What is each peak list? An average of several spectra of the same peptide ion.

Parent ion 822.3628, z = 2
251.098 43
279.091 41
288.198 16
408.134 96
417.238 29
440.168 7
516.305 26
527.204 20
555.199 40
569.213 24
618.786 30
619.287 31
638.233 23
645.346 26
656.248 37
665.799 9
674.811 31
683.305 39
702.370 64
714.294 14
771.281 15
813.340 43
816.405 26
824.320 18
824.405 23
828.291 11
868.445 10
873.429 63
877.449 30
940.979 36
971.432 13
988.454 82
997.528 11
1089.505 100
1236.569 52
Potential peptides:
1. DYEFTDGNGEVELR (near certain, 99%)
Elemental formula: C70H102N18O28
Share of listed intensity explained: 83%
Order not shown by the fragments: D1-Y2, L13-R14
Ions assigned: y(10)+ = 1089.51 | b(3)+ = 408.13 | y(9)+ = 988.45 | y(6)+ = 702.37 | y(8)+ = 873.43 | y(11)+ = 1236.57 | a(2)+ = 251.10 | parent-H2O++ = 813.34 | b(2)+ = 279.09 | b(4)+ = 555.20 | y(12)++ = 683.31 | b(5)+ = 656.25 | y(11)++ iso1 = 619.29 | y(11)++ = 618.79 | y(3)+ = 417.24 | y(7)+ = 816.41 | y(4)+ = 516.31 | y(5)+ = 645.35 | b(5)-H2O+ = 638.23 | a(4)+ = 527.20 | y(2)+ = 288.20 | b(6)+ = 771.28 | y(9)-NH3+ = 971.43 | b(7)+ = 828.29 | int(YEF) = 440.17

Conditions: The analysed material came from Zea mays. The peptide ions were fragmented by CID.